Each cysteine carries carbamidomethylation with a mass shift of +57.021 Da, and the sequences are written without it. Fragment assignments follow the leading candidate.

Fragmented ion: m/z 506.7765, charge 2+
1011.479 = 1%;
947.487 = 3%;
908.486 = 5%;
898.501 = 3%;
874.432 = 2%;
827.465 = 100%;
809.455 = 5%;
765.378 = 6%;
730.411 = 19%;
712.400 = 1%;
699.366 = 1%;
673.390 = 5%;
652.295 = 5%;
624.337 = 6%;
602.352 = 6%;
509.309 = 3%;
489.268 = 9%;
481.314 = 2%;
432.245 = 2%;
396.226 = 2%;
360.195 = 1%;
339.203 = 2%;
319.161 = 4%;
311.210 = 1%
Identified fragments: 319.161 -> y3, 339.203 -> internal PGAL, 396.226 -> internal PGALG, 432.245 -> y4, 489.268 -> y5, 509.309 -> internal PGALGL, 602.352 -> y6, 673.390 -> y7, 730.411 -> y8, 827.465 -> y9, 898.501 -> y10
Likeliest peptide: NAPGALGLN(+0.98)GK
How sure: 0.95
Competing matches: n/a
Modifications: deamidation on N9
Bonds covered: 8 of 10
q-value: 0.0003
Neutral mass: 1011.538 Da
Order not fixed by the main ion series: N9-K11

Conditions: The proteins were cleaved with trypsin. The mass spectrometer was timsTOF HT.